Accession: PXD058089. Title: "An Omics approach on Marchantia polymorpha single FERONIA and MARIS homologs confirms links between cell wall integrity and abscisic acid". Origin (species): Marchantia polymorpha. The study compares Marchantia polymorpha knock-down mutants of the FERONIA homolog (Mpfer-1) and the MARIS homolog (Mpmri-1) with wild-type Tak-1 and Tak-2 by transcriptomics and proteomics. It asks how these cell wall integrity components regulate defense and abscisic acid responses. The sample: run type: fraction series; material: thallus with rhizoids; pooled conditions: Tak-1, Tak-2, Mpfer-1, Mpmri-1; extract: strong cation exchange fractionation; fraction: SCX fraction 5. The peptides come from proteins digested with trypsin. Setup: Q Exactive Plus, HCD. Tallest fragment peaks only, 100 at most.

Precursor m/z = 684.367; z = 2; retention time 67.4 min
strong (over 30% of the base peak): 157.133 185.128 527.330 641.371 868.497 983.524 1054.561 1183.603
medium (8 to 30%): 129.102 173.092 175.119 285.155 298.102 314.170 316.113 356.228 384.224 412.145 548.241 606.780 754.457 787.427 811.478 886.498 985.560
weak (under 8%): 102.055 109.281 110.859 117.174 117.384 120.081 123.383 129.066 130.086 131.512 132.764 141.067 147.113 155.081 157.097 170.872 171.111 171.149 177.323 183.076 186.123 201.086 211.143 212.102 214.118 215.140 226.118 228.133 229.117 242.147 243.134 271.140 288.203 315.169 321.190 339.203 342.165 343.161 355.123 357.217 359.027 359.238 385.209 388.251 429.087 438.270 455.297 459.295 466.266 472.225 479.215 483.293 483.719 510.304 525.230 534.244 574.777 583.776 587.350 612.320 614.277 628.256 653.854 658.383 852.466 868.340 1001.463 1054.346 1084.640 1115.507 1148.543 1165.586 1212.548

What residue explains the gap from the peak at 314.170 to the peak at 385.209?
Observed difference: 71.039. Matching residue: alanine (A). Residue mass: 71.037.

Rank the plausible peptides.
AIEAN[Deamidated]GGLNPAALR
P(correct): 99%

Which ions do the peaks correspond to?
102.055: imm E; 157.133: a2; 171.111: GL internal; 173.092: EA-CO internal; 175.119: y1; 183.076: EA-H2O internal; 185.128: b2; 201.086: EA internal; 212.102: NP internal; 215.140: IE-CO internal; 228.133: LN internal; 243.134: IE internal; 285.155: GLN internal; 288.203: y2; 298.102: EAN[Deamidated]-H2O internal; 314.170: b3; 316.113: EAN[Deamidated] internal; 343.161: N[Deamidated]GGL internal; 359.238: y3; 385.209: b4; 510.304: y5-NH3; 527.330: y5; 614.277: b7; 641.371: y6; 754.457: y7; 811.478: y8; 868.497: y9; 983.524: y10; 1054.561: y11; 1165.586: y12-H2O; 1183.603: y12

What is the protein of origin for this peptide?
Allene oxide synthase (AXG93_1748s1120, A0A176VJS1), residues 394 to 407; it is shared, with other genes numbering 1.

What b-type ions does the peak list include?
b2, b3, b4 and b7.

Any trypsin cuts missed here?
No missed sites.

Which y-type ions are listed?
y1, y2, y3, y5, y6, y7, y8, y9, y10, y11 and y12.